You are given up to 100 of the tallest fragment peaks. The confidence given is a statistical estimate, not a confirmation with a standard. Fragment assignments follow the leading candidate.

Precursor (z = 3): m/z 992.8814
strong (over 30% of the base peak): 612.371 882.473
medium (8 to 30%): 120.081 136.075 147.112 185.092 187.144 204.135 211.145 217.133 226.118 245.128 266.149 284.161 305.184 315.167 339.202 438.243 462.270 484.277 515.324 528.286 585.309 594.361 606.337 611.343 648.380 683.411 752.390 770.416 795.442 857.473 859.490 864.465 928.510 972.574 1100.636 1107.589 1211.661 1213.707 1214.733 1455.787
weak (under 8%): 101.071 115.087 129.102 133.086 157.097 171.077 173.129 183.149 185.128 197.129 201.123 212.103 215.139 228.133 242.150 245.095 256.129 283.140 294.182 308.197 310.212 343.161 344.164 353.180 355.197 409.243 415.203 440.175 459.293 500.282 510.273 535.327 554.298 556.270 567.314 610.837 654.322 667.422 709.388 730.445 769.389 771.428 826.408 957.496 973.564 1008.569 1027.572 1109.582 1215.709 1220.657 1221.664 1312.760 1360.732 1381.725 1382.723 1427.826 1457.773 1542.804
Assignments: {"y1 +K": 147.112, "y2 +G": 204.135, "y3 +T": 305.184, "y5 +PL": 515.324, "y6 +P": 612.371, "y7 +A": 683.411, "y9 +SS": 857.473, "y10 +A": 928.510, "y11 +V": 1027.572, "y13 +PS": 1211.661, "y13 2+": 606.337, "y15 +PF": 1455.787, "y16 +S": 1542.804, "b2 +LP": 211.145, "b5 +M(+15.99)VA": 528.286, "b6 +G": 585.309, "b8 +PL": 795.442, "b9 +S": 882.473, "b11 +PQ": 1107.589, "b12 +L": 1220.657, "y1-H2O": 129.102, "y4-NH3 2+": 201.123, "y6-H2O": 594.361, "b3-CH4SO": 294.182, "b5-H2O": 510.273, "b9-H2O": 864.465, "a2": 183.149, "internal SP-CO": 157.097, "internal SP": 185.092, "internal LT-CO": 187.144, "internal LT-H2O": 197.129, "internal LT": 215.139, "internal PF-CO": 217.133, "internal PQ": 226.118, "internal VAG": 228.133, "internal QL": 242.150, "internal PM(+15.99)": 245.095, "internal PF": 245.128, "internal SAP": 256.129, "internal APP": 266.149, "internal PSV": 284.161, "internal PPL": 308.197, "internal PQL": 339.202, "internal SSAP": 343.161, "internal PM(+15.99)V": 344.164, "internal SAPP": 353.180, "internal GPLS": 355.197, "internal PPLT": 409.243, "internal PM(+15.99)VA": 415.203, "imm(Q)": 101.071, "imm(F)": 120.081, "b12 isotope": 1221.664}
Best match: LPM(+15.99)VAGPLSPQLLTSPFPSVASSAPPLTGK (confident, 99%)
PTMs: oxidation on M3
Chemical formula: C136H222N32O40S
Calculated mass: 2975.6042 Da
Matched intensity: 64%
Bonds covered: 19 of 29
Source protein: POZ-, AT hook-, and zinc finger-containing protein 1 (PATZ1, Q9HBE1)
Location: 235-264
Species: Homo sapiens
Measured neutral mass: 2975.622 Da

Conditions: The specimen is from Homo sapiens. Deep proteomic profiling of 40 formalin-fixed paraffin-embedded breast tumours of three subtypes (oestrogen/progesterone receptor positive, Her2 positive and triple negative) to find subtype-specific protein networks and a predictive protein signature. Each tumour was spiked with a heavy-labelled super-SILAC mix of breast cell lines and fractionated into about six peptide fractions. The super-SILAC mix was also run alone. Conditions of this sample: material: breast tumour tissue (FFPE) spiked with super-SILAC mix. The protein sample was treated with trypsin for digestion. Fragment ions were generated by HCD.